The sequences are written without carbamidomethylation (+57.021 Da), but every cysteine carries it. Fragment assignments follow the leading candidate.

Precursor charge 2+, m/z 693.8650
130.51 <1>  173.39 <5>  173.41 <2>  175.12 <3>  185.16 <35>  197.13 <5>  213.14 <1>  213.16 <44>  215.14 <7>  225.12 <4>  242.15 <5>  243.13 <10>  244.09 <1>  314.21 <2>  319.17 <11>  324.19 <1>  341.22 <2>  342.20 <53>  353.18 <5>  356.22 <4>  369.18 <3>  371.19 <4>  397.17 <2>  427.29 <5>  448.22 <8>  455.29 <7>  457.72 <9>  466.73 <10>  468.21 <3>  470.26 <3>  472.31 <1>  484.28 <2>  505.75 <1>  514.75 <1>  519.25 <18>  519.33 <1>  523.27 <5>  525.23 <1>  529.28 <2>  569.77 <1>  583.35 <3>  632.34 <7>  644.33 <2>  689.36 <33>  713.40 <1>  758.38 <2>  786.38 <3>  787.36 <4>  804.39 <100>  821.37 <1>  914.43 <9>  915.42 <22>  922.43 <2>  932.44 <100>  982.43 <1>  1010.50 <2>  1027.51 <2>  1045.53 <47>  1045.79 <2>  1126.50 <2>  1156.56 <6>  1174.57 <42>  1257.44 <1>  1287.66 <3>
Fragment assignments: y1 = 175.12, a2 = 185.16, b2 = 213.16, LE-CO internal = 215.14, LE-H2O internal = 225.12, IQ internal = 242.15, LE internal = 243.13, QN(deam) internal = 244.09, a3 = 314.21, y3 = 319.17, b3-H2O = 324.19, b3 = 342.20, EIQ-H2O internal = 353.18, LEI internal = 356.22, EIQ internal = 371.19, a4 = 427.29, y4 = 448.22, b4 = 455.29, y9-H2O 2+ = 457.72, y9 2+ = 466.73, LEIQ internal = 484.28, y10-NH3 2+ = 514.75, y5 = 519.25, y10 2+ = 523.27, b5 = 583.35, y6 = 632.34, y12 2+ = 644.33, y7 = 689.36, y8-H2O = 786.38, y8-NH3 = 787.36, y8 = 804.39, y9-H2O = 914.43, y9-NH3 = 915.42, y9 = 932.44, y10-H2O = 1027.51, y10 = 1045.53, y11-H2O = 1156.56, y11 = 1174.57, y12 = 1287.66
Proposed peptides:
#1 VLEIQN(deam)GIAEGSR [almost certain, 99%]
PTMs: deamidation on N6; Chemical formula: C58H99N17O22; Calculated monoisotopic mass: 1385.7151 Da; Bonds covered: 11 of 12; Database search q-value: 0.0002; Protein match: Acetyl-coenzyme A synthetase (acsA3, A0A0D8FSF9); Position in protein: 290-302; Organism: Ferrimicrobium acidiphilum

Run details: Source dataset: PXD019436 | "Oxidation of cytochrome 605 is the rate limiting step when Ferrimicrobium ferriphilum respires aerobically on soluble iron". Source organism: Ferrimicrobium acidiphilum DSM 19497. Conditions of this sample: run type: fraction series; strain: DSM 19497; material: cells; fraction: basic reverse phase fraction 06. The digest was prepared with trypsin. The fragmentation method was HCD, and the measurements were made on Orbitrap Fusion.